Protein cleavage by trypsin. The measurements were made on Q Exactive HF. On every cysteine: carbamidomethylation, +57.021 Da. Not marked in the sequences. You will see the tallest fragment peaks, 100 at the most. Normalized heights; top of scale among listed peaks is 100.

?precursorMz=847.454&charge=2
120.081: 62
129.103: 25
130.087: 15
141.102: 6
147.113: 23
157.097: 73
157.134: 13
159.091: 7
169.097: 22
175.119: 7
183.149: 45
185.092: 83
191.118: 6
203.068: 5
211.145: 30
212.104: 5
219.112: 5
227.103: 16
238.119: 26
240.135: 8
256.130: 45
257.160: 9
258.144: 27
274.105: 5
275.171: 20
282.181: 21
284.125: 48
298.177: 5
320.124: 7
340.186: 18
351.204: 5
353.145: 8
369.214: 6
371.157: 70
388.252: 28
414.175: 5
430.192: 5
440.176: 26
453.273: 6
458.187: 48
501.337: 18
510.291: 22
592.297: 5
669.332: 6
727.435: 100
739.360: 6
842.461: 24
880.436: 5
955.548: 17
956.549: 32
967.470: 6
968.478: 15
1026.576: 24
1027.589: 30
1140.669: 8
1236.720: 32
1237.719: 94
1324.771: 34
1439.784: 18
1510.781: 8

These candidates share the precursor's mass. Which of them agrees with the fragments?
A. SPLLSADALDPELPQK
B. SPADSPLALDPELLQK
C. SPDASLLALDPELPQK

Chosen: B (SPADSPLALDPELLQK).

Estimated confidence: 99%
Assignments:
727.435  y6
185.092  b2
157.097  a2
371.157  b4
458.187  b5
284.125  int(PAD)
256.130  b3
183.149  int(PL-CO)
1236.720  y11
1027.589  y9 isotope
211.145  int(PL)
388.252  y3
258.144  y2-NH3
440.176  b5-H2O
238.119  b3-H2O
129.103  y1-H2O
1026.576  y9
842.461  y7
147.113  y1
510.291  int(PLALD)
169.097  int(PA)
282.181  int(PLA)
275.171  y2
340.186  int(PEL)
501.337  y4
955.548  y8
227.103  int(PE)
130.087  y1-NH3
257.160  y2-H2O
353.145  b4-H2O
141.102  int(PA-CO)
453.273  int(PELL)
967.470  b10
369.214  int(SPLA)
739.360  b8
203.068  int(DS)
274.105  int(ADS)
298.177  int(SPL)
430.192  a5